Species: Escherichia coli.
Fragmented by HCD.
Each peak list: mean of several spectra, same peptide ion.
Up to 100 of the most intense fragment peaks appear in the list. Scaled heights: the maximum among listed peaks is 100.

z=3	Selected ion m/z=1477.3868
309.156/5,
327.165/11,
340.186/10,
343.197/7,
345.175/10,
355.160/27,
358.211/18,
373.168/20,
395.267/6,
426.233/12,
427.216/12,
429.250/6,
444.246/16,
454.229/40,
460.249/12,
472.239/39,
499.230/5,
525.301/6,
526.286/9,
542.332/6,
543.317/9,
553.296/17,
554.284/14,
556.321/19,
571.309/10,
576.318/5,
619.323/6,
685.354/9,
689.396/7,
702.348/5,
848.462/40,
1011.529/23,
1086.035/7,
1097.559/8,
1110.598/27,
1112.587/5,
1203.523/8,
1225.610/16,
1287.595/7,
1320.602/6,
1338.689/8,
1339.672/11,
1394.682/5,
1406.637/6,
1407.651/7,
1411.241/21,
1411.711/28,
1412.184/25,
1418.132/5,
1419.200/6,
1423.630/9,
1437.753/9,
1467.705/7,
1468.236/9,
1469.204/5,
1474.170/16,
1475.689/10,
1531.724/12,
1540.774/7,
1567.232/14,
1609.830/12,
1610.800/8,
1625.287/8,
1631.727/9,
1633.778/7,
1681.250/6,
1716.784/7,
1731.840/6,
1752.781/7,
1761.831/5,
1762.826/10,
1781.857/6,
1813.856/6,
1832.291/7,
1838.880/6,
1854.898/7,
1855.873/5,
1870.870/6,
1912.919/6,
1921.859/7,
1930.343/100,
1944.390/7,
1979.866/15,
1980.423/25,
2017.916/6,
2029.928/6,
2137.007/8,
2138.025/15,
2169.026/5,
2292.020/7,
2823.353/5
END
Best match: IAPIFFN[Deamidated]TM[Oxidation]EDAGALPIEVDVSN[Deamidated]LNMGDVIDVYPYKGEVR (prob. 45%); alternatively IAPIFFN[Deamidated]TM[Oxidation]EDAGALPIEVDVSNLN[Deamidated]MGDVIDVYPYKGEVR (prob. 40%)
Source protein: Aconitate hydratase B (acnB, P36683) | Residues: 278-317
Ions assigned for the leading candidate: 460.249 y4; 848.462 y7; 1011.529 y8; 1110.598 y9; 1225.610 y10; 1338.689 y11; 1437.753 y12; 1609.830 y14; 1854.898 y16; 1411.711 y25(2+); 1468.236 y26(2+); 1625.287 y30(2+); 1813.856 y33(2+); 395.267 b4; 542.332 b5; 689.396 b6; 571.309 y5-17; 1681.250 y31-17(2+); 1781.857 y33-64(2+); 1406.637 b13-18; 1407.651 b13-17; 2029.928 b19-17; 340.186 int(PIE); 358.211 int(PIF); 429.250 int(APIF); 554.284 int(PIEVD); 1339.672 y11 iso1; 1855.873 y16 iso1